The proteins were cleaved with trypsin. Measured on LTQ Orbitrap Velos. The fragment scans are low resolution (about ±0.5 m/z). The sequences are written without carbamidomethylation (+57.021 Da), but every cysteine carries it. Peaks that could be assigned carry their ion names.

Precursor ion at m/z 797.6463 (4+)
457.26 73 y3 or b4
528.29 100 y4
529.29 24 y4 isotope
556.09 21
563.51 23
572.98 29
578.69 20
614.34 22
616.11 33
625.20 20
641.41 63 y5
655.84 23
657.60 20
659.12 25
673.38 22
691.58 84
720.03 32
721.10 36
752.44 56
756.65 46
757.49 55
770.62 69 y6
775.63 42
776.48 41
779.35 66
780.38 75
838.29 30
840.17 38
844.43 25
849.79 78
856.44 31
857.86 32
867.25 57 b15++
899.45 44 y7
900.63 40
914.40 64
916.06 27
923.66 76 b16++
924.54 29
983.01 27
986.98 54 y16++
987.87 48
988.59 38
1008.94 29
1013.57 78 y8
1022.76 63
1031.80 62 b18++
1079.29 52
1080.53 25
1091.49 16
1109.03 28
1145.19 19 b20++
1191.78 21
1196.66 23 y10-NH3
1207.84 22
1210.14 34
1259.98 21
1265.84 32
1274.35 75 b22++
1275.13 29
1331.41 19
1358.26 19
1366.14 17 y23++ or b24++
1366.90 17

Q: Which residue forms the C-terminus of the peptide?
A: Lysine, symbol K.

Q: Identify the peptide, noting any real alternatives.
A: VLDELTLSKTDLEM(+15.99)QIESLNEELAYM(+15.99)K
Conf.: 99%

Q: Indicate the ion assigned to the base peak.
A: m/z 528.29 corresponds to y4, i.e. the last 4 residues (AYMK), charge 1+.

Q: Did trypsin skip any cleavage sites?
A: missed=1; after K9.

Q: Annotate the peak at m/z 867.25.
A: m/z 867.25 represents b15++, namely the first 15 residues (VLDELTLSKTDLEMQ), charge 2+.

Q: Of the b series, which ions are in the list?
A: b15, b16, b18, b20 and b22.